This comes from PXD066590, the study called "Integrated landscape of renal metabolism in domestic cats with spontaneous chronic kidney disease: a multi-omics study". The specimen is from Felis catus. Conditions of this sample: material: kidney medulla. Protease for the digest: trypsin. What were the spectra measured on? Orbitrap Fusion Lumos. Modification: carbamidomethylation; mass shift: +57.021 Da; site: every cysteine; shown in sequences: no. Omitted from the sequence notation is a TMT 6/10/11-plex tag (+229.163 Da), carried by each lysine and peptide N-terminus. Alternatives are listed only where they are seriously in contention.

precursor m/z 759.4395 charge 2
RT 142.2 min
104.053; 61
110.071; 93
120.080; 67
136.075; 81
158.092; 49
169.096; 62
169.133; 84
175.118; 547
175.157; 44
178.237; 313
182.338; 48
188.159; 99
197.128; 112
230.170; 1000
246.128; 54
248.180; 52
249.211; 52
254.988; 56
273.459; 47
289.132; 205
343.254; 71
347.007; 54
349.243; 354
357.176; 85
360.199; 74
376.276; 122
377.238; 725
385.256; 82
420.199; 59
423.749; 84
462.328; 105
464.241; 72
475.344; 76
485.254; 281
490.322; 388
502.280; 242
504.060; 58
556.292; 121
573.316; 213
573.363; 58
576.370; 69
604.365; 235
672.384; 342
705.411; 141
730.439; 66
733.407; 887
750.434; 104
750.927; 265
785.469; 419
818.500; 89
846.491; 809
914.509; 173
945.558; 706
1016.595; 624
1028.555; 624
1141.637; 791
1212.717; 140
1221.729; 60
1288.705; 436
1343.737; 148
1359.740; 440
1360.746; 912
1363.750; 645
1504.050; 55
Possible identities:
1. FLNEIVAPVMR, 99%
PTMs: only the fixed ones
Explained intensity: 71%
Bonds covered: 9 of 10
Protein: Prenylcysteine oxidase 1 (PCYOX1, A0ABI7X930)
Taxon: Felis catus
Observed mass: 1516.864 Da
Residues whose order the peaks leave open: P8-V9
Identified fragments:
175.118 y1
502.280 y4
573.316 y5
672.384 y6
785.469 y7
914.509 y8
1028.555 y9
1141.637 y10
377.238 b1
490.322 b2
604.365 b3
733.407 b4
846.491 b5
945.558 b6
1016.595 b7
1212.717 b9
158.092 y1-NH3
289.132 y2-NH3
485.254 y4-NH3
556.292 y5-NH3
349.243 a1
462.328 a2
576.370 a3
705.411 a4
818.500 a5
750.434 prec-H2O++
750.927 prec-NH3++
169.096 internal AP
169.133 internal PV-CO
197.128 internal PV
357.176 internal LNE
104.053 immonium M
120.080 immonium F
230.170 whole tag